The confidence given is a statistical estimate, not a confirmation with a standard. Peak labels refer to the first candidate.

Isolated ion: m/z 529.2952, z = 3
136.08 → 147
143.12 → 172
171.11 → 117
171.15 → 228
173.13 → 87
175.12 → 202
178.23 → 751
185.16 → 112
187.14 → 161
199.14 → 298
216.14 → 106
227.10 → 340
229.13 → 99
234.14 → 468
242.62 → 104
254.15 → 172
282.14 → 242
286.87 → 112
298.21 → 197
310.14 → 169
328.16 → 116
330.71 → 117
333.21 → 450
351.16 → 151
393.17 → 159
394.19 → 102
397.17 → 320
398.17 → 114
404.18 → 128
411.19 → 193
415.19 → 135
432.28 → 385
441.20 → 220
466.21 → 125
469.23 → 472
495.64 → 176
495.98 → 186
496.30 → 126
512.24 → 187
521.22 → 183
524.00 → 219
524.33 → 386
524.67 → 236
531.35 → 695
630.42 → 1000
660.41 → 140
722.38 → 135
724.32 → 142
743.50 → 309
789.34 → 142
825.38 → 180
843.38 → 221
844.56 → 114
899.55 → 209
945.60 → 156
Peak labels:
630.42,y6
531.35,y5
234.14,y2
333.21,y3
432.28,y4
227.10,PE internal
397.17,b4-18
743.50,y7
199.14,VV internal
282.14,b3-18
171.15,VV-28 internal
843.38,b8
298.21,VVV internal
512.24,b5
825.38,b8-18
143.12,GL-28 internal
945.60,y9
724.32,b7-18
415.19,b4
171.11,GL internal
844.56,y8
216.14,y2-18
What it could be: {"EGLDPETTLVVVVSK": 0.99}
Mods: none
Share of listed intensity explained: 51%
Observed mass: 1584.864 Da
Stretches of unproven order: E1-D4, S14-K15

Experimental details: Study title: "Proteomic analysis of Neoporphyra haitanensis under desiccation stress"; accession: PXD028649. The sample is from Pyropia haitanensis. Conditions of this sample: material: thalli; treatment: desiccation to 5% relative water content. Peptides were produced with trypsin as the protease. Acquisition details: instrument Orbitrap Fusion Lumos, fragmentation HCD.